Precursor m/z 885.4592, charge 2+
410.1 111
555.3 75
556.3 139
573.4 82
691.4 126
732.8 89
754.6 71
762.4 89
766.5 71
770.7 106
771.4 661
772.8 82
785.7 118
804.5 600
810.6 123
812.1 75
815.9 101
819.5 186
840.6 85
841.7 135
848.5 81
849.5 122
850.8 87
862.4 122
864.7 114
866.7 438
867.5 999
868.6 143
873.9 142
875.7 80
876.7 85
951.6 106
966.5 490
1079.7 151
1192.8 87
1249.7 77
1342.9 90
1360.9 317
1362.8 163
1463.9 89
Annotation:
  762.4 y7
  819.5 y8 +G
  966.5 y9 +F
  1079.7 y10 +I
  1192.8 y11 +L
  1360.9 y13 +PA
  410.1 b3 +M(+15.99)YV
  691.4 b6 +PAL
  804.5 b7 +I
  951.6 b8 +F
  1249.7 b11 +GQL
  1362.8 b12 +L
  1463.9 b13 +T
  1342.9 y13-H2O
  876.7 p-H2O 2+
Interpretation: M(+15.99)YVPALIFGQLLTSSN
Confidence: 0.99
Mods: oxidation on M1
Calculated monoisotopic mass: 1768.9070 Da
Mass error: -1.8 ppm
Bonds covered: 9 of 15
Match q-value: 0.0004
Organism: Homo sapiens
Peptide ends: one end was not made by the enzyme

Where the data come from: The biological material was derived from Homo sapiens. Experimental condition: strain: HEK293T; material: cells; treatment: bait: MALAT1-targeting guide RNA; method: CARPID proximity labelling, LC-MS/MS. Enzyme: trypsin. Expect fragment mass errors of up to 0.5 m/z.